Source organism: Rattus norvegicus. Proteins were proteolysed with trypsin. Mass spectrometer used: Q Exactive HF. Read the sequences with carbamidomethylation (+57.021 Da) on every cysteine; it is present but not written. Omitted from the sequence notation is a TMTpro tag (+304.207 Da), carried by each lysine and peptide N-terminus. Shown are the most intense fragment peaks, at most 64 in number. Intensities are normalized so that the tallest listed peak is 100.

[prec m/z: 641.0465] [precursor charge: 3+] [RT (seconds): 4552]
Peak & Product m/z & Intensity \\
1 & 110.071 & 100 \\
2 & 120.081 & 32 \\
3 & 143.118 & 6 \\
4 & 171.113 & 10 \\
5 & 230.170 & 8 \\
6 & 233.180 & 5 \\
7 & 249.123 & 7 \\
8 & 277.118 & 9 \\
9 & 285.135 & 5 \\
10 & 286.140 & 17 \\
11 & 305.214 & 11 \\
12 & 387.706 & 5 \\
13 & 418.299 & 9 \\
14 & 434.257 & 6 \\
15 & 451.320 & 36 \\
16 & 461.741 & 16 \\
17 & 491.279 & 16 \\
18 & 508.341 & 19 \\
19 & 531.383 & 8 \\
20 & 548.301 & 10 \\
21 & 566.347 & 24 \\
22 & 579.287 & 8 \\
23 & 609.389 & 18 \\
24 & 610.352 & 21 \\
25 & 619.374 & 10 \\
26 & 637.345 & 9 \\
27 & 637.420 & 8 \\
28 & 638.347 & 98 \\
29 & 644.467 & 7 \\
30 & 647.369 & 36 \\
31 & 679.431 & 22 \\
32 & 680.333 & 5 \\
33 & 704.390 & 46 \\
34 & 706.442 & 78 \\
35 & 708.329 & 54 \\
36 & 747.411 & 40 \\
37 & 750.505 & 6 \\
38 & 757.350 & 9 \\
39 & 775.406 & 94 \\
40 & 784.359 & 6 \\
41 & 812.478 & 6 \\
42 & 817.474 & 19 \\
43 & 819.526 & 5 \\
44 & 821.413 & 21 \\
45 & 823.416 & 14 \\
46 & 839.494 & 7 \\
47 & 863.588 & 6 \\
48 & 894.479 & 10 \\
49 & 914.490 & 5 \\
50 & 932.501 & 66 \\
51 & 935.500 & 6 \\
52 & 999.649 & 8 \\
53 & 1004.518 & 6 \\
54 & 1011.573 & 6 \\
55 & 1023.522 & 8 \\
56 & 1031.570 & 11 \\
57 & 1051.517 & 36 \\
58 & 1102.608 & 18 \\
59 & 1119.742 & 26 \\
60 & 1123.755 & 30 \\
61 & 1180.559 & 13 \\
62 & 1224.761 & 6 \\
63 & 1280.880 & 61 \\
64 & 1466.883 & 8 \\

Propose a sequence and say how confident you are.
GEGVGIDVALPTGK
Assignment confidence: very strong

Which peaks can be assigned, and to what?
451.320,y1
508.341,y2
609.389,y3
706.442,y4
819.526,y5
491.279,b2
548.301,b3
647.369,b4
704.390,b5
817.474,b6
932.501,b7
1031.570,b8
1102.608,b9
914.490,b7-18
619.374,a4
286.140,internal EGV
305.214,tag ion

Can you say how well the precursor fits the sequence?
The theoretical m/z is 641.0465, which gives an error of 0.0 ppm.

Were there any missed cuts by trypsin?
Zero.